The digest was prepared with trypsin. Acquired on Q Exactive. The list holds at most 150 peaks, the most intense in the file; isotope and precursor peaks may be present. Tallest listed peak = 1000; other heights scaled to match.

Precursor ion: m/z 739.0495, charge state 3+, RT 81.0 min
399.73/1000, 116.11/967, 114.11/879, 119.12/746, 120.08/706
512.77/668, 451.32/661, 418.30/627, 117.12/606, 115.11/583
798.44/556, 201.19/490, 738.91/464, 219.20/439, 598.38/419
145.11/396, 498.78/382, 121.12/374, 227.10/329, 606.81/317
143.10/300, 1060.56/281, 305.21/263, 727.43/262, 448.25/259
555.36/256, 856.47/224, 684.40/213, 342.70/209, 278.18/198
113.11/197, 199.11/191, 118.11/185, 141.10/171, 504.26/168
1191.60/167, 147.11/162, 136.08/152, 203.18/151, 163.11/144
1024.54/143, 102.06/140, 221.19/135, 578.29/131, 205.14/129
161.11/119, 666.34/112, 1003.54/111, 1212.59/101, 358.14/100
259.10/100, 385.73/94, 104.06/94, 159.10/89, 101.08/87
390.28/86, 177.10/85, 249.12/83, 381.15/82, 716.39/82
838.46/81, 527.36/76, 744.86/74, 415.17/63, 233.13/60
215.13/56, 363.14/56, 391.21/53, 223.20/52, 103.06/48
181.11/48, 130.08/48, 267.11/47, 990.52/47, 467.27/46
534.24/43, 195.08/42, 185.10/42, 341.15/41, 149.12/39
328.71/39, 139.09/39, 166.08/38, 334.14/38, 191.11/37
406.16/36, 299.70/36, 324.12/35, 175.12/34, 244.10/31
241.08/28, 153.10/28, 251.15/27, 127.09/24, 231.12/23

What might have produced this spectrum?
[+304.2054]-IHENPEMGFEEFK[+304.2054]
Probability correct: 0.99

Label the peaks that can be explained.
399.73,b4 2+
116.11,reporter
114.11,reporter
119.12,reporter
512.77,b6 2+
451.32,y1
418.30,b1
117.12,reporter
115.11,reporter
798.44,b4
121.12,reporter
227.10,internal PE
606.81,b8 2+
1060.56,y6
305.21,tag ion
727.43,y3
448.25,b5 2+
555.36,b2
856.47,y4
684.40,b3
342.70,b3 2+
278.18,b2 2+
113.11,reporter
199.11,internal PE-CO
118.11,reporter
504.26,b6-NH3 2+
1191.60,y7
1024.54,b6
578.29,b7 2+
1003.54,y5
1212.59,b8
358.14,internal PEM
104.06,imm(M)
381.15,internal HEN
838.46,y4-H2O
527.36,a2
744.86,b10 2+
415.17,internal PEMG
363.14,internal HEN-H2O
391.21,b4-NH3 2+
267.11,internal HE
341.15,internal ENP
334.14,internal GFE
406.16,internal FEE
299.70,y2 2+
244.10,internal EN